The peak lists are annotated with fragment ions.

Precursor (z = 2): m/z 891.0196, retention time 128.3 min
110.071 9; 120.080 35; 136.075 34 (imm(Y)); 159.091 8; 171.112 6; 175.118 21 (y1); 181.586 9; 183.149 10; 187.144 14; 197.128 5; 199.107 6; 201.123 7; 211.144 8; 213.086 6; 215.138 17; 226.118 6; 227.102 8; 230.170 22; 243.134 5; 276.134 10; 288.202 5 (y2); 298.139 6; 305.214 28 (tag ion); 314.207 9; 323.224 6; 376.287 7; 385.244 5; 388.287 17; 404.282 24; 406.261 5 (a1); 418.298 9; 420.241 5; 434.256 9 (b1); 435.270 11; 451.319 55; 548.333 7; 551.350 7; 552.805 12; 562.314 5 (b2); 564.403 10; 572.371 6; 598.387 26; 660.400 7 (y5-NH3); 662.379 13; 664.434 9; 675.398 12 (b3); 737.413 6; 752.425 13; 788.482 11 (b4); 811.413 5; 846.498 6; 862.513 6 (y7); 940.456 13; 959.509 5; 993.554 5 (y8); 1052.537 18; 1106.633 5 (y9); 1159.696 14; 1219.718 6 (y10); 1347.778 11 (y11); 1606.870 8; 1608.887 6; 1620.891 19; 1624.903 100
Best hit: [TMTpro]-EQLLMNALLYLR
Confidence: high, 99%
Alternative assignments: n/a
Mods: a TMTpro tag on the N-terminus
Elemental formula: C75[13C]7H138N18[15N]2O21S
Monoisotopic mass: 1780.0242 Da
Error: +0.3 ppm
Bonds covered: 7 of 11
From protein: Midasin (Mdn1, A2ANY6)
Protein positions: 3487-3498
Organism: Mus musculus
Neutral mass: 1780.025 Da

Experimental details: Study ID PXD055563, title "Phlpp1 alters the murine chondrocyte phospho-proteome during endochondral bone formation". Derived from Mus musculus. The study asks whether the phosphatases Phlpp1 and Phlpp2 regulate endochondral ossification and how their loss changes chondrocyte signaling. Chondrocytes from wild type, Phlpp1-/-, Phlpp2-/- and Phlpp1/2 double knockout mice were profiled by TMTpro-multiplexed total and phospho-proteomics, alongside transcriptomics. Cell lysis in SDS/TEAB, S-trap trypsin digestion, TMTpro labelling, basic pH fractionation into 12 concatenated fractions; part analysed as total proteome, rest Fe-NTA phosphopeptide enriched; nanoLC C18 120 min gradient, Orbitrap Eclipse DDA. Protein cleavage by trypsin.